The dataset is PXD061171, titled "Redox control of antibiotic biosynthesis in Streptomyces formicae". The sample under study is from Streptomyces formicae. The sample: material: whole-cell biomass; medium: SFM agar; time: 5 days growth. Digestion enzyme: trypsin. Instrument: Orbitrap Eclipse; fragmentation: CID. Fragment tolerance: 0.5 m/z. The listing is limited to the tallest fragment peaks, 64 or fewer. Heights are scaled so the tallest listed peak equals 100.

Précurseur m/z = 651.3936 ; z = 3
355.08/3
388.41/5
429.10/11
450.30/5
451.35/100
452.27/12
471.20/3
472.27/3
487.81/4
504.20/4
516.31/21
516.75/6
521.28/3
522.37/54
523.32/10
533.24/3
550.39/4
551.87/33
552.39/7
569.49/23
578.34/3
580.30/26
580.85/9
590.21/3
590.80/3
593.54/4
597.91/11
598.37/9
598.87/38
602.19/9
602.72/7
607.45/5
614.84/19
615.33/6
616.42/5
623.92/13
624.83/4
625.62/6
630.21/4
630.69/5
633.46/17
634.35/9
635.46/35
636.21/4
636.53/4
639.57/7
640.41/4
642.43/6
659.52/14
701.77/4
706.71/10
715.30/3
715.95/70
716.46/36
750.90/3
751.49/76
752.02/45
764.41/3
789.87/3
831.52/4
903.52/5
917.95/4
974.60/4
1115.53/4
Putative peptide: [TMTpro]-ALTALEAGAGSALAK[TMTpro]
Posterior probability: 0.99
PTMs: a TMTpro tag on the N-terminus and a TMTpro tag on K15
Formula: C74[13C]14H152N18[15N]4O26
Mass error: -0.5 ppm
Share of listed intensity explained: 58%
Bond coverage: 8 of 14
Source protein: Replication-associated recombination protein A (KY5_1289c, A0A291Q480)
Protein's organism: Streptomyces formicae
Order not shown by the fragments: A1-E6, G8-A9
Peaks accounted for:
y1	451.35
y2	522.37
y3	635.46
b6	903.52
b7	974.60
b9^2	551.87
b10^2	580.30
b11^2	623.92
b12^2	659.52
b13^2	715.95
b14^2	751.49
b11-H2O^2	614.84
a4	633.46
b8^2 or y9-H2O^2	516.31
y1 13C	452.27
y2 13C	523.32